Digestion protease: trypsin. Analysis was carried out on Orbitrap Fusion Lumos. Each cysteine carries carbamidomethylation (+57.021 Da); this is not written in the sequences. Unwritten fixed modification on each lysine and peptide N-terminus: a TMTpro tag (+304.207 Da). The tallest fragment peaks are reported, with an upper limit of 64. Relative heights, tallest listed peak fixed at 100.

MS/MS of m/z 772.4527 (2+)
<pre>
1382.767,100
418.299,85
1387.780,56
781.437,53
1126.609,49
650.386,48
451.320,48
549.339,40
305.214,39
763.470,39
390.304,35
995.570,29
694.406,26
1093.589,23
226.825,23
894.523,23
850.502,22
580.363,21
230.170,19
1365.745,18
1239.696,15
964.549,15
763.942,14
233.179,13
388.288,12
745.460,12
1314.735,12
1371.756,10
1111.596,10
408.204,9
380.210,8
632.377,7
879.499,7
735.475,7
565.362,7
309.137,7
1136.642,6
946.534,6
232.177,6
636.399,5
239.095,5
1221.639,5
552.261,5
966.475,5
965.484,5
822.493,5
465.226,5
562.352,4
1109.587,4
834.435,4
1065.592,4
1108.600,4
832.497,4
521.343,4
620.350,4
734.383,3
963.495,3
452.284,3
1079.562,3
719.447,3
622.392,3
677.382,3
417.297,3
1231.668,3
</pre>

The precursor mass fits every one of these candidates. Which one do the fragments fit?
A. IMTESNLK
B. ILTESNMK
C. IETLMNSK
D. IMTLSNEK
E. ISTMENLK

Candidate D, IMTLSNEK. Series b and y, matched ions: 8 for A, 4 for B, 4 for C, 14 for D and 4 for E.

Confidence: 0.99
Fragment matches:
451.320,y1
580.363,y2
694.406,y3
781.437,y4
894.523,y5
995.570,y6
1126.609,y7
418.299,b1
549.339,b2
650.386,b3
763.470,b4
850.502,b5
964.549,b6
1093.589,b7
562.352,y2-H2O
677.382,y3-NH3
1108.600,y7-H2O
1109.587,y7-NH3
632.377,b3-H2O
745.460,b4-H2O
832.497,b5-H2O
946.534,b6-H2O
390.304,a1
521.343,a2
622.392,a3
735.475,a4
1065.592,a7
763.942,precursor-NH3++
305.214,intact tag